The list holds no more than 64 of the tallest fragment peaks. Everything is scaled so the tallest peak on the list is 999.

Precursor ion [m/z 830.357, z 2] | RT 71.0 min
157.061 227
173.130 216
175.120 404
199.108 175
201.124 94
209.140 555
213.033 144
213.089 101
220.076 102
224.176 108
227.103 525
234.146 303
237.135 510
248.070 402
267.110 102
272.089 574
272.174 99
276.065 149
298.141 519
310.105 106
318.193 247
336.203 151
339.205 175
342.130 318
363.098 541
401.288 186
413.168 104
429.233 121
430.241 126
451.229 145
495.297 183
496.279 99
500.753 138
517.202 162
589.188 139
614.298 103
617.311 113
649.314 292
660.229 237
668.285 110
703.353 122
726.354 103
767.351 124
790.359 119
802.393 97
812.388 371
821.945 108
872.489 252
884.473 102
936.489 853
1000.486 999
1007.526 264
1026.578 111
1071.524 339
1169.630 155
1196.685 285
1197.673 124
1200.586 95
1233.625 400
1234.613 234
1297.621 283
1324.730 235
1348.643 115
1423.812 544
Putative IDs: {"SC[Carbamidomethyl]DPEAPLM[Oxidation]M[Oxidation]YVSK": "99%"}
Formula: C69H110N16O25S3
Matched intensity: 45%
Observed mass: 1658.699 Da
Order taken from the database: S1-C2, P4-E5, P7-L8, Y11-V12, S13-K14
Labelled peaks:
157.061 227 ?
173.130 216 ?
175.120 404 ?
199.108 175 ?
201.124 94 ?
209.140 555 ?
213.033 144 ?
213.089 101 ?
220.076 102 a2+
224.176 108 ?
227.103 525 ?
234.146 303 y2+
237.135 510 ?
248.070 402 b2+
267.110 102 ?
272.089 574 ?
272.174 99 ?
276.065 149 ?
298.141 519 internal PEA
310.105 106 ?
318.193 247 ?
336.203 151 ?
339.205 175 ?
342.130 318 internal DPE
363.098 541 b3+
401.288 186 ?
413.168 104 internal DPEA
429.233 121 ?
430.241 126 ?
451.229 145 ?
495.297 183 ?
496.279 99 y4+
500.753 138 y8++
517.202 162 ?
589.188 139 b5+
614.298 103 ?
617.311 113 y11-CH4SO++
649.314 292 y11++
660.229 237 b6+
668.285 110 internal PLM[Oxidation]M[Oxidation]Y
703.353 122 ?
726.354 103 y6-CH4SO+
767.351 124 internal PLM[Oxidation]M[Oxidation]YV
790.359 119 y6+
802.393 97 ?
812.388 371 ?
821.945 108 ?
872.489 252 ?
884.473 102 ?
936.489 853 y8-CH4SO+
1000.486 999 y8+
1007.526 264 y9-CH4SO+
1026.578 111 ?
1071.524 339 y9+
1169.630 155 ?
1196.685 285 ?
1197.673 124 ?
1200.586 95 ?
1233.625 400 y11-CH4SO+
1234.613 234 ?
1297.621 283 y11+
1324.730 235 ?
1348.643 115 y12-CH4SO+
1423.812 544 ?

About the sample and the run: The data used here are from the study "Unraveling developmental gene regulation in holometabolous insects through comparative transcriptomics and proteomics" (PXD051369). Sampled organism(s): Bombyx mori. Recorded for this sample: material: whole animal; time: pupa, day 3 post-pupation; stage: pupa. Digestion of the proteins employed trypsin. The instrument was Orbitrap Exploris 480, and the fragmentation method was HCD.